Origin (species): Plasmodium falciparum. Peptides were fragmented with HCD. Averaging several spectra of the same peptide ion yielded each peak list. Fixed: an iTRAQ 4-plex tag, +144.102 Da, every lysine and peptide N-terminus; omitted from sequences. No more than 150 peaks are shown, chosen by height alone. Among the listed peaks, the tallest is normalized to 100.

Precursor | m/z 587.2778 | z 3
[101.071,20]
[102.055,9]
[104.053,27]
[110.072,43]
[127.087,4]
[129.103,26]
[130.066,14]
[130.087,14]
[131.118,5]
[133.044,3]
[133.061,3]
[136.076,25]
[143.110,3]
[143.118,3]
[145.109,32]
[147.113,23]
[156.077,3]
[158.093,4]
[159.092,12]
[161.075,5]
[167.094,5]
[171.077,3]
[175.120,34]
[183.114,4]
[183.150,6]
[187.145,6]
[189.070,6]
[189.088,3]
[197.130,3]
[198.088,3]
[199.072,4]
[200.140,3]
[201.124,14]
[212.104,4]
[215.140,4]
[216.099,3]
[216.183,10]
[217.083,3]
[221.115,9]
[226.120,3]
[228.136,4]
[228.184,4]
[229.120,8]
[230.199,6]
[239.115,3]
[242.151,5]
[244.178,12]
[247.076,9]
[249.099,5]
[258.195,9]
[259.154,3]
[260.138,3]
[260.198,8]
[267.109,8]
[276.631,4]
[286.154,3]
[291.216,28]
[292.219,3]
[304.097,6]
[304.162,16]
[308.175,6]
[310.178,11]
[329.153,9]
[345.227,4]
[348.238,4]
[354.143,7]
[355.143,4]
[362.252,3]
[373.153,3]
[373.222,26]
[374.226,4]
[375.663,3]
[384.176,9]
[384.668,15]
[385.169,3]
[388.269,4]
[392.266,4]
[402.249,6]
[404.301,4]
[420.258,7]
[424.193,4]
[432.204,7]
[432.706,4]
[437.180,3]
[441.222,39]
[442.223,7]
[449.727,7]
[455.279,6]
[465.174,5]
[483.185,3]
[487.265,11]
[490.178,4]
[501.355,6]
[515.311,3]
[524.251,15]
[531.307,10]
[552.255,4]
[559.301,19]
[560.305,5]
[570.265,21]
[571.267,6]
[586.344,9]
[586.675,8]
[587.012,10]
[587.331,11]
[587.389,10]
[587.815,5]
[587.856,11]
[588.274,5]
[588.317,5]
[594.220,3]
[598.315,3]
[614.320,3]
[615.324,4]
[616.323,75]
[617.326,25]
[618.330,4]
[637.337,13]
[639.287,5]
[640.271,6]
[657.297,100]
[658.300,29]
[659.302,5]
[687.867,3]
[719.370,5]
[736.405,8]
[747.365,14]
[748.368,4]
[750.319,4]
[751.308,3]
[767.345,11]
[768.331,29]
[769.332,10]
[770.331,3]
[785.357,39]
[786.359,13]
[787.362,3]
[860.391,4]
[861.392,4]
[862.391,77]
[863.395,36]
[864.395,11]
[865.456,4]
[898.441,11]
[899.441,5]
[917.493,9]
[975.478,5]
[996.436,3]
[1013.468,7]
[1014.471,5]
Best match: VEWGMDLQSEHER
Confidence in the match: almost certain, 99%
Residues whose order the peaks leave open: none
Interpreted peaks:
imm(Q): 101.071
imm(E): 102.055
imm(M): 104.053
imm(H): 110.072
cleaved tag: 145.109
y1-NH3: 158.093
imm(W): 159.092
internal-GM-CO: 161.075
y1: 175.120
internal-GM: 189.070
internal-SE-CO: 189.088
internal-QS-H2O: 198.088
internal-SE-H2O: 199.072
internal-DL-CO: 201.124
internal-QS: 216.099
a1: 216.183
internal-SE: 217.083
y3++: 221.115
internal-DL: 229.120
internal-EH-CO: 239.115
internal-LQ: 242.151
b1: 244.178
internal-MD: 247.076
internal-EH-H2O: 249.099
internal-EH: 267.109
y4-H2O++: 276.631
y2-H2O: 286.154
internal-GMD: 304.097
y2: 304.162
y5++: 329.153
a2: 345.227
internal-SEH: 354.143
internal-EWG-H2O: 355.143
internal-EWG: 373.153
b2: 373.222
b2 iso1: 374.226
y6-H2O++: 384.176
y6-NH3++: 384.668
y6-NH3++ iso1: 385.169
y3-NH3: 424.193
y3: 441.222
y3 iso1: 442.223
y7++: 449.727
internal-SEHE: 483.185
internal-WGMD: 490.178
a3: 531.307
y4-H2O: 552.255
b3: 559.301
b3 iso1: 560.305
y4: 570.265
y4 iso1: 571.267
b4-H2O: 598.315
b4: 616.323
b4 iso1: 617.326
b4 iso2: 618.330
y5-H2O: 639.287
y5-NH3: 640.271
y5: 657.297
y5 iso1: 658.300
y5 iso2: 659.302
a5: 719.370
b5: 747.365
b5 iso1: 748.368
y12-NH3++: 750.319
y6-H2O: 767.345
y6-NH3: 768.331
y6-NH3 iso1: 769.332
y6-NH3 iso2: 770.331
y6: 785.357
y6 iso1: 786.359
y6 iso2: 787.362
b6: 862.391
b6 iso1: 863.395
b6 iso2: 864.395
y7: 898.441
y7 iso1: 899.441
b7: 975.478
y8-NH3: 996.436
y8: 1013.468
y8 iso1: 1014.471